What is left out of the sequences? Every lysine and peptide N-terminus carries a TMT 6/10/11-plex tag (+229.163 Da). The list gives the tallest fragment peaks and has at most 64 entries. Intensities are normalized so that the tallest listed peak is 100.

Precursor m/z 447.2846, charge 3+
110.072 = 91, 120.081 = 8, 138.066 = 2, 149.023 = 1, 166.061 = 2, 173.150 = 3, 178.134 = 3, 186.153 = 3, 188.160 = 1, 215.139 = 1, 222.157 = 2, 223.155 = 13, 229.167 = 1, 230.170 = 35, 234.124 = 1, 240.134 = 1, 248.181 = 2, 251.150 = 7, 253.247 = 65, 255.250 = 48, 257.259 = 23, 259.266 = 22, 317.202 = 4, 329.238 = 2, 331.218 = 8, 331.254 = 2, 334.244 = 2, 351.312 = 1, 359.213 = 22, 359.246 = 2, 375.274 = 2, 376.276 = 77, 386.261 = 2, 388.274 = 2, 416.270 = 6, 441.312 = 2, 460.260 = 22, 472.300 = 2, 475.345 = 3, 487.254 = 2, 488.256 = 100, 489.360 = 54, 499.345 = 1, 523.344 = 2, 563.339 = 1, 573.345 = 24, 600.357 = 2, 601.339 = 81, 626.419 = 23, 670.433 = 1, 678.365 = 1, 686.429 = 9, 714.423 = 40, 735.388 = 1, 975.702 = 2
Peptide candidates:
  EELLHIK (confidence 0.99)
Precursor mass error: +3.2 ppm
Matched intensity: 72%
Cleavages seen: 6 of 6
Organism: Pisum sativum
Precursor neutral mass: 1338.832 Da
Residues whose order the peaks leave open: none
Ion assignments: 110.072 is immonium H, 223.155 is internal LH-CO, 230.170 is whole tag, 251.150 is internal LH, 331.218 is a1, 359.213 is b1, 359.246 is y1-NH3, 376.276 is y1, 460.260 is a2, 488.256 is b2, 489.360 is y2, 573.345 is a3, 601.339 is b3, 626.419 is y3, 686.429 is a4, 714.423 is b4

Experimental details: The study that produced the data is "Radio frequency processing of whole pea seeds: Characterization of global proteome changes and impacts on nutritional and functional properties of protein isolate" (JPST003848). The sample material stems from Lathyrus oleraceus subsp. oleraceus. The sample: material: seed protein isolate. The enzyme used for digestion was trypsin. Instrument used: Q Exactive.